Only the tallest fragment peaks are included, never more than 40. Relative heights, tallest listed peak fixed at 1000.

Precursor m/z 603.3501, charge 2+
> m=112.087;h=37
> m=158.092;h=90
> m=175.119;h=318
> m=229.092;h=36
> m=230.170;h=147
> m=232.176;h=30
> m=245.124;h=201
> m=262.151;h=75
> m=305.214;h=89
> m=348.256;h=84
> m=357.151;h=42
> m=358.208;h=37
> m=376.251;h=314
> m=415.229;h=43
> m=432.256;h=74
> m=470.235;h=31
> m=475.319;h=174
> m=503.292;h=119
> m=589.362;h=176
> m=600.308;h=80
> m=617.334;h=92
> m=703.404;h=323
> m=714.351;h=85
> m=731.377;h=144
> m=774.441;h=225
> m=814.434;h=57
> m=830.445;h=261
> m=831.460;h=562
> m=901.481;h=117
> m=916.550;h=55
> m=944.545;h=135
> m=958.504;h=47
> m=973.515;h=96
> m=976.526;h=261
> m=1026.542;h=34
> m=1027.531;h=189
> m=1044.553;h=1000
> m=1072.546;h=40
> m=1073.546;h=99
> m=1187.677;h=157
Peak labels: 175.119 -> y1 +R, 262.151 -> y2 +S, 432.256 -> y4 +GI, 503.292 -> y5 +A, 617.334 -> y6 +N, 731.377 -> y7 +N, 830.445 -> y8 +V, 376.251 -> b1 +[TMTpro]-A, 475.319 -> b2 +V, 589.362 -> b3 +N, 703.404 -> b4 +N, 774.441 -> b5 +A, 831.460 -> b6 +G, 944.545 -> b7 +I, 158.092 -> y1-NH3, 245.124 -> y2-NH3, 358.208 -> y3-NH3, 415.229 -> y4-NH3, 600.308 -> y6-NH3, 714.351 -> y7-NH3, 814.434 -> b6-NH3, 348.256 -> a1, 916.550 -> a7, 229.092 -> int(NN), 357.151 -> int(NNAG), 112.087 -> imm(R-NH3), 305.214 -> whole tag
Match: [TMTpro]-AVNNAGISR [99%]
Calculated monoisotopic mass: 1204.6849 Da
Error: +0.6 ppm
Backbone bonds with an ion: 8 of 8
Protein: Myomesin 2 (Myom2, Q14BI5)
Location: 459-467
Protein's organism: Mus musculus
Neutral mass: 1204.686 Da

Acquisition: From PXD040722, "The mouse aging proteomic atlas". The sample was obtained from Mus musculus. Sample details: strain: C57BL/6J; genotype: wild type; mixed in run: ages 6, 15, 24 and 30 months. Protein digestion was performed with trypsin. Source instrument: Orbitrap Fusion Lumos.